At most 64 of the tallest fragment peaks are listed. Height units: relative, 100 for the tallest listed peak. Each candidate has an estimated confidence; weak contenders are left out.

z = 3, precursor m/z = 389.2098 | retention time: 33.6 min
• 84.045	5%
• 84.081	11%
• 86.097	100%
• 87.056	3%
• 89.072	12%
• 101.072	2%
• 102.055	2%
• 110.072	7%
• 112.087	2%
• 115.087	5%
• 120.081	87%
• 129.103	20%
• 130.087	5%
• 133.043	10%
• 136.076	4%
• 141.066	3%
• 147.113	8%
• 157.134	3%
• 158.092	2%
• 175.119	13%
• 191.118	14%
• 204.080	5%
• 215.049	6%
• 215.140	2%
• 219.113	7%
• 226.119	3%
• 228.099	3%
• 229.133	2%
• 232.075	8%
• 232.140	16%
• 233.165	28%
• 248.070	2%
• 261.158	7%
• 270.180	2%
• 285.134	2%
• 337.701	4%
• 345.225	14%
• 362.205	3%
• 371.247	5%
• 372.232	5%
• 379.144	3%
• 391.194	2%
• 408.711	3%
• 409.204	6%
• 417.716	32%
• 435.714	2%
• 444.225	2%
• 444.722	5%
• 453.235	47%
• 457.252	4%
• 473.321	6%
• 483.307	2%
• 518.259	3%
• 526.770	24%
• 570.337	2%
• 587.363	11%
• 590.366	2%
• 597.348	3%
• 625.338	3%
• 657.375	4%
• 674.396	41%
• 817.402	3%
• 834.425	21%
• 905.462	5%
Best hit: LFAC[Carbamidomethyl]SNKIGR, firm
Mods: carbamidomethylation on C4
Precursor mass error: +0.2 ppm
Cleavages seen: 9 of 9
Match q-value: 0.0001
Precursor neutral mass: 1164.608 Da
Residues whose order the peaks leave open: none
Peak annotations: [(84.081, "imm(K-NH3)"), (86.097, "imm(L/I)"), (87.056, "imm(N)"), (112.087, "imm(R-NH3)"), (120.081, "imm(F)"), (133.043, "imm(C(cam))"), (158.092, "y1-NH3"), (175.119, "y1"), (191.118, "internal FA-CO"), (204.080, "internal AC[Carbamidomethyl]-CO"), (219.113, "internal FA"), (232.075, "internal AC[Carbamidomethyl]"), (232.140, "y2"), (233.165, "a2"), (248.070, "internal C[Carbamidomethyl]S"), (261.158, "b2"), (337.701, "y6^2"), (345.225, "y3"), (379.144, "internal FAC[Carbamidomethyl]"), (408.711, "y7-H2O^2"), (409.204, "y7-NH3^2"), (417.716, "y7^2"), (444.225, "y8-H2O^2"), (444.722, "y8-NH3^2"), (453.235, "y8^2"), (473.321, "y4"), (518.259, "y9-NH3^2"), (526.770, "y9^2"), (570.337, "y5-NH3"), (587.363, "y5"), (674.396, "y6"), (817.402, "y7-NH3"), (834.425, "y7"), (905.462, "y8")]

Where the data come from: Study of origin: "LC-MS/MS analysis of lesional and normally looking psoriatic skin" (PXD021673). The sample was prepared from Homo sapiens. Experimental condition: material: healthy skin; clinical group: healthy volunteer. Protease: trypsin. The mass spectrometer used was Q Exactive, with HCD as the fragmentation method.